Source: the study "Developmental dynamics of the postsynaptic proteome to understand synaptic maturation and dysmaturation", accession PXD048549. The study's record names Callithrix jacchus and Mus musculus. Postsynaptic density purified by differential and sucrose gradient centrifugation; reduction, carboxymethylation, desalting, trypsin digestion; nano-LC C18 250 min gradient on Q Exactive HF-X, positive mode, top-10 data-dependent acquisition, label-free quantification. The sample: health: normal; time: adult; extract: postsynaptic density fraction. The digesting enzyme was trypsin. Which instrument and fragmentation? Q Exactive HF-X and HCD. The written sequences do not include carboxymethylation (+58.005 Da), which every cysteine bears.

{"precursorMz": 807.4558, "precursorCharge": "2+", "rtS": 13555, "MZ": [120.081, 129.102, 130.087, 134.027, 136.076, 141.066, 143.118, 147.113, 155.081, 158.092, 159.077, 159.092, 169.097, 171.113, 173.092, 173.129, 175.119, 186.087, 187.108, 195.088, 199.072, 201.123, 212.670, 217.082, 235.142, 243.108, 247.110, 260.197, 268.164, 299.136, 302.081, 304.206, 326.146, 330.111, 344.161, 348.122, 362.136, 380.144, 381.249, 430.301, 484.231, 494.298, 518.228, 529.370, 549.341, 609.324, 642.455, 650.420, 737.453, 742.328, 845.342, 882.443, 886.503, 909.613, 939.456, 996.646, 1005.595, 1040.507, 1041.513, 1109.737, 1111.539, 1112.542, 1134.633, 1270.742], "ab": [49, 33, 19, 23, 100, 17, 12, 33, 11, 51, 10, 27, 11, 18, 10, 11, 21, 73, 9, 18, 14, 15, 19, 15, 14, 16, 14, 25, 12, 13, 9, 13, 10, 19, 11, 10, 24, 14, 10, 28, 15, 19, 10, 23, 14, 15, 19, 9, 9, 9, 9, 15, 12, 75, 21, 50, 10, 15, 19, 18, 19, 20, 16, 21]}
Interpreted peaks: 147.113: y1 +K, 260.197: y2 +L, 430.301: y4 +GL, 529.370: y5 +V, 642.455: y6 +I, 909.613: y9 +PAV, 996.646: y10 +S, 1109.737: y11 +L, 1270.742: y12 +C, 186.087: b2 +NA, 243.108: b3 +G, 129.102: y1-H2O, 130.087: y1-NH3, 326.146: b4-H2O, 158.092: a2, 268.164: internal PAV, 362.136: internal CLS, 381.249: internal PAVI
Best match: NAGTCLSPAVIVGLLK [probable, 90%]
Modified residues: only the fixed ones | Elemental formula: C71H124N18O22S | Precursor error: +6.9 ppm | Intensity explained: 41% | Bond coverage: 11 of 15 | Observed mass: 1612.897 Da